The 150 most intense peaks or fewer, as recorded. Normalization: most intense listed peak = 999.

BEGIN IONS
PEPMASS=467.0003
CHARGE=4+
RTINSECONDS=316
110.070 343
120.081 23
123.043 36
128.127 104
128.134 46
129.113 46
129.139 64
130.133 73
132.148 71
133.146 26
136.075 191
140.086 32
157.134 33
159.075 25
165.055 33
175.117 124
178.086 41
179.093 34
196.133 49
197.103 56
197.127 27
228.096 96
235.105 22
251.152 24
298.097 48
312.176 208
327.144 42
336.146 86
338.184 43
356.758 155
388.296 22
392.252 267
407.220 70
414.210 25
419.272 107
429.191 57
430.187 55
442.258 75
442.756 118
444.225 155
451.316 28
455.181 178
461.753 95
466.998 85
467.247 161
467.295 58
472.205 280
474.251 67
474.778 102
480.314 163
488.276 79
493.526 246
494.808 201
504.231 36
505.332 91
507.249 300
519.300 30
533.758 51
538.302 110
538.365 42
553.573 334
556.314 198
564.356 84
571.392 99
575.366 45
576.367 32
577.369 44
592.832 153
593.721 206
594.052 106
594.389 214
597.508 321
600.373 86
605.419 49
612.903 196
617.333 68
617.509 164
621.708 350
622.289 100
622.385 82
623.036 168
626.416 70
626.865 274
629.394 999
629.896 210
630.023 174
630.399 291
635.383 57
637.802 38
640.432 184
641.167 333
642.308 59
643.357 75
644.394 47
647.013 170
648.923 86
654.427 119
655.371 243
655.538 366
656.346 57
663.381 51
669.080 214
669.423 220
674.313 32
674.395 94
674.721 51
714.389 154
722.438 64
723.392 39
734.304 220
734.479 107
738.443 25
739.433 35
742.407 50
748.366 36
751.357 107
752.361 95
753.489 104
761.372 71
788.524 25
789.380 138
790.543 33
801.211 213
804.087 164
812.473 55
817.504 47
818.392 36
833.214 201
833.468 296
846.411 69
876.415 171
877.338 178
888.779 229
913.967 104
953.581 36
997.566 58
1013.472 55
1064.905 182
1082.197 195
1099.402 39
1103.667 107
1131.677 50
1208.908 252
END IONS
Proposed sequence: (tmtpro)-SLAYIHSFGIC(cam)HR
Certainty: firm, 99%
Mods: a TMTpro tag on the N-terminus and carbamidomethylation on C11
Bond coverage: 10 of 12
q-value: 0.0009
Organism: Homo sapiens
Measured neutral mass: 1863.972 Da
Residues whose order the peaks leave open: A3-Y4, G9-I10
Labelled peaks: 175.117 is y1 | 312.176 is y2 | 472.205 is y3 | 642.308 is y5 | 789.380 is y6 | 876.415 is y7 | 1013.472 is y8 | 507.249 is y8^2 | 392.252 is b1 | 505.332 is b2 | 739.433 is b4 | 455.181 is y3-NH3 | 228.096 is y3-NH3^2 | 466.998 is precursor^4 | 110.070 is imm H | 120.081 is imm F | 129.113 is imm R | 136.075 is imm Y | 128.127 is tag reporter | 128.134 is tag reporter | 129.139 is tag reporter | 130.133 is tag reporter | 132.148 is tag reporter | 133.146 is tag reporter | 467.247 is precursor^4 M+1

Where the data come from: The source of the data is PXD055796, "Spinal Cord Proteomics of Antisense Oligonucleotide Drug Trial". Origin (species): Homo sapiens. The sample: run type: fraction series; material: spinal cord tissue; extract: high-pH reversed-phase peptide fraction; fraction: 24. Peptides were produced with trypsin as the protease. Instrument and fragmentation method: Orbitrap Astral, HCD.